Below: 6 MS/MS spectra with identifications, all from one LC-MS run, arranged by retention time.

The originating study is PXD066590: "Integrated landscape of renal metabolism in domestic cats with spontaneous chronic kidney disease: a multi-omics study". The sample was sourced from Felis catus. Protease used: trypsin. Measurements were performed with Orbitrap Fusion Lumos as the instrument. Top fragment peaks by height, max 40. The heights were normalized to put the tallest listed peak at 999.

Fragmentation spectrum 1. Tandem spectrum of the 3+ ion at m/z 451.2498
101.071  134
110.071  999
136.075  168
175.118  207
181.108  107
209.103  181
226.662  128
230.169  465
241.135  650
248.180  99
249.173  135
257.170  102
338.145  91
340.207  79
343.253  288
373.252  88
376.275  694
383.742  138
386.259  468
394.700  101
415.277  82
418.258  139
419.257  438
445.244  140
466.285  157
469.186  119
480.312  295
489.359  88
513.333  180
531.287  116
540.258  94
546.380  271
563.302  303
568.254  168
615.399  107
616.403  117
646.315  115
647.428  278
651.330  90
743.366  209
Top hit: [TMT6plex]-LHQPDEVQR isolated at M+1, 0.99
Cleavages seen: 6 of 8
Protein's organism: Felis catus
Measured neutral mass: 1350.728 Da (M+1 peak)
Ion assignments:
mz,ion
101.071,Imm-Q
110.071,Imm-H
175.118,y(1)
230.169,intact tag
343.253,b(1)
445.244,prec-NH3+++
480.312,b(2)
531.287,y(4)
646.315,y(5)
743.366,y(6)

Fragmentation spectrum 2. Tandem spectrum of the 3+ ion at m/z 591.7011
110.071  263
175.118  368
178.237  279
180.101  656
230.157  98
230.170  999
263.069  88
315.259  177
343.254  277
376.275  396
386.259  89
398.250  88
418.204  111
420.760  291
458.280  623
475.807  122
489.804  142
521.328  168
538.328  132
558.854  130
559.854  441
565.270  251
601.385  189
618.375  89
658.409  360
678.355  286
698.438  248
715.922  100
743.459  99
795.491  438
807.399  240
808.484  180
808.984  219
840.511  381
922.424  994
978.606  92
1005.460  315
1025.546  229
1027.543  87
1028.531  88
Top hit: [TMT6plex]-LN[Deamidated]YK[TMT6plex]PPPQK[TMT6plex], 0.99
Cleavages seen: 6 of 8
Protein's organism: Felis catus
Measured neutral mass: 1772.081 Da
Ion assignments:
mz,ion
230.170,intact tag
315.259,a(1)
343.254,b(1)
376.275,y(1)
398.250,y(5)++
458.280,b(2)
489.804,b(4)++
538.328,b(5)++
601.385,y(3)
618.375,internal YK[TMT6plex]P
658.409,y(7)++
698.438,y(4)
715.922,y(8)++
795.491,y(5)
978.606,b(4)

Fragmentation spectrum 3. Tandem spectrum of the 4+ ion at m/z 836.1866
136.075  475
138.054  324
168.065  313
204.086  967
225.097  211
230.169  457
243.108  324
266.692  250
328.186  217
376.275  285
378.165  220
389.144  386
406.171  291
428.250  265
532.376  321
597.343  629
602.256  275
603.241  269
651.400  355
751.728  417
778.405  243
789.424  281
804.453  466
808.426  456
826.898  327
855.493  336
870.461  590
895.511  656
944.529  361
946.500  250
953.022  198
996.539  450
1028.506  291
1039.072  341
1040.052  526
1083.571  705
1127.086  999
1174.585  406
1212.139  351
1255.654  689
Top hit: QNYVDLVSGLSSSSDSSSQVK[TMT6plex]PEADRK[TMT6plex], 0.99
Cleavages seen: 17 of 26
Protein's organism: Felis catus
Measured neutral mass: 3340.717 Da
Ion assignments:
mz,ion
136.075,Imm-Y
225.097,b(2)-H2O
230.169,intact tag
243.108,b(2)
266.692,y(2)++
328.186,internal VDL
376.275,y(1)
378.165,internal YVD
389.144,b(3)-NH3
406.171,b(3)
532.376,y(2)
597.343,y(12)+++
602.256,b(5)-H2O
603.241,b(5)-NH3
651.400,y(7)++
751.728,y(17)+++
789.424,y(18)+++
808.426,y(19)+++
870.461,y(21)+++
895.511,y(12)++
944.529,y(6)
946.500,y(23)+++
953.022,y(13)++
996.539,y(14)++
1040.052,y(15)++
1083.571,y(16)++
1127.086,y(17)++
1212.139,y(19)++
1255.654,y(20)++

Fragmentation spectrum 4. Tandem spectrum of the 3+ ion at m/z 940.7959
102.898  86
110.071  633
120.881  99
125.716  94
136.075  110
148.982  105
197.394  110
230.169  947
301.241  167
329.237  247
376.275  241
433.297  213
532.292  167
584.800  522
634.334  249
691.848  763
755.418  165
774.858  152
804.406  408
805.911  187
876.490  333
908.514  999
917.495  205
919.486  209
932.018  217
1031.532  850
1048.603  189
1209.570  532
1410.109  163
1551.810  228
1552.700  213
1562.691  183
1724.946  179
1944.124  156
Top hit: [TMT6plex]-ENSPFINHVDVEPENC[Carbamidomethyl]FEGK[TMT6plex] isolated at M+1, 0.90
Cleavages seen: 9 of 19
Protein's organism: Felis catus
Measured neutral mass: 2819.366 Da (M+1 peak)
Ion assignments:
mz,ion
110.071,Imm-H
230.169,intact tag
376.275,y(1)
433.297,y(2)
532.292,a(3)
584.800,b(8)++
634.334,b(9)++
691.848,b(10)++
804.406,b(5)
917.495,b(6)
1031.532,b(7)
1209.570,y(8)
1552.700,y(11)

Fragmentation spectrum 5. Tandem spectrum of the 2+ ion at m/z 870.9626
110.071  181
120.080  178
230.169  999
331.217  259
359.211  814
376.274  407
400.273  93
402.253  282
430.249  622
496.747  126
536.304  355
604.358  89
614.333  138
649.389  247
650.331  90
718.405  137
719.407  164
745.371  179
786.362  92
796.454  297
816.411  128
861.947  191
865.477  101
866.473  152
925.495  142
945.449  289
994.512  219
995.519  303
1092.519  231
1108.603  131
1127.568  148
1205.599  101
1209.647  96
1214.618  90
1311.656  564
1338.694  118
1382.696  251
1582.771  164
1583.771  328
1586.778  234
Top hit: [TMT6plex]-EAPSMAEFLC[Carbamidomethyl]K[TMT6plex], 0.90
Cleavages seen: 10 of 10
Protein's organism: Felis catus
Measured neutral mass: 1739.911 Da
Ion assignments:
mz,ion
120.080,Imm-F
230.169,intact tag
331.217,a(1)
359.211,b(1)
376.274,y(1)
402.253,a(2)
430.249,b(2)
536.304,y(2)
614.333,b(4)
649.389,y(3)
745.371,b(5)
796.454,y(4)
816.411,b(6)
861.947,prec-H2O++
925.495,y(5)
945.449,b(7)
1092.519,b(8)
1127.568,y(7)
1205.599,b(9)
1214.618,y(8)
1311.656,y(9)
1382.696,y(10)

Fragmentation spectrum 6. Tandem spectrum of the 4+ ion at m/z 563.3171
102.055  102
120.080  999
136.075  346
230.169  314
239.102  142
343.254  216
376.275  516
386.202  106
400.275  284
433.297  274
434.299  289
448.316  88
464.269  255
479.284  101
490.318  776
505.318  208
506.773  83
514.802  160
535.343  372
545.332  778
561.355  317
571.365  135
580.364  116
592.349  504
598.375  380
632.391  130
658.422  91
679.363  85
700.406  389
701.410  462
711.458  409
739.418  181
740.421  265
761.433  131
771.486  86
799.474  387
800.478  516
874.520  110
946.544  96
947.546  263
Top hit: [TMT6plex]-LPGTIYTAAEEIEAAGGK[TMT6plex] isolated at M+1, 0.99
Cleavages seen: 10 of 17
Protein's organism: Felis catus
Measured neutral mass: 2249.239 Da (M+1 peak)
Ion assignments:
mz,ion
102.055,Imm-E
136.075,Imm-Y
230.169,intact tag
343.254,b(1)
376.275,y(1)
433.297,y(2)
490.318,y(3)
561.355,y(4)
580.364,b(4)-H2O
598.375,b(4)
632.391,y(5)
679.363,y(12)-H2O++
711.458,b(5)
761.433,y(6)
874.520,b(6)